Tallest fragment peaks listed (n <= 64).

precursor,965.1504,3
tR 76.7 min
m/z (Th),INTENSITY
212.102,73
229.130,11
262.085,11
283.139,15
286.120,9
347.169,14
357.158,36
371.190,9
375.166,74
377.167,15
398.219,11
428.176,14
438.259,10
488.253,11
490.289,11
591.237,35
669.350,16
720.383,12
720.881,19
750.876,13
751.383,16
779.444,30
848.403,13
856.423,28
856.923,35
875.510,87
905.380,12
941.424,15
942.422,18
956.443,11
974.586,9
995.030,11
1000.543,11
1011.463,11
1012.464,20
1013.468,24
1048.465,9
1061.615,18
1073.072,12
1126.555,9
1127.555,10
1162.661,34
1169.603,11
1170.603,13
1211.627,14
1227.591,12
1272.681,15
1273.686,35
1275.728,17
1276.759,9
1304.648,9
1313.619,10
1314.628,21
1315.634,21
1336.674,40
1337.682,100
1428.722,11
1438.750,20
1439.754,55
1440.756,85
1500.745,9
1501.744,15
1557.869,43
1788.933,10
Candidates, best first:
1. GPMADGGYGVTVC(+57.02)APGGAITSVPNFTLRK | 90%
Modifications: carbamidomethylation on C13 | Theoretical neutral mass: 2892.4262 Da | Mass error: +1.1 ppm | Bonds covered: 12 of 28 | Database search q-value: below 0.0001 | Source protein: Tripeptidyl-peptidase 2 (100122357, A0A7M7IQV3) | Protein positions: 417-445 | Neutral mass: 2892.429 Da | Residues the ladder does not order: G1-M3, G6-Y8, G9-V10, T11-V12, C13-A14, P15-A18, P23-K29
Assignments:
internal PGG 212.102
internal APGG 283.139
b3 286.120
b4 357.158
y7(2+) 438.259
y15(2+) 779.444
y7 875.510
b10 905.380
y8 974.586
y19(2+) 995.030
y9 1061.615
y21(2+) 1073.072
y10 1162.661
y24(2+) 1211.627
y11 1275.728
y26(2+) 1304.648
y15 1557.869
y17 1788.933
Another precursor seems to contribute: TDPNYPAGFM(+15.99)DVITIEK (2+, m/z 963.96): b4 428.176, y4 490.289, b5 591.237, y12 1336.674

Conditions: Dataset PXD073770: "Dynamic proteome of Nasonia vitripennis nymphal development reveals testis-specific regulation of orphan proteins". The analysed material came from Nasonia vitripennis. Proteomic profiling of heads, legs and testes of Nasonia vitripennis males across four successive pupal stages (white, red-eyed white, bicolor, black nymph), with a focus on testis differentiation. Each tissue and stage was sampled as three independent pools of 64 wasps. Digestion enzyme: trypsin. MS/MS acquired on Q Exactive HF.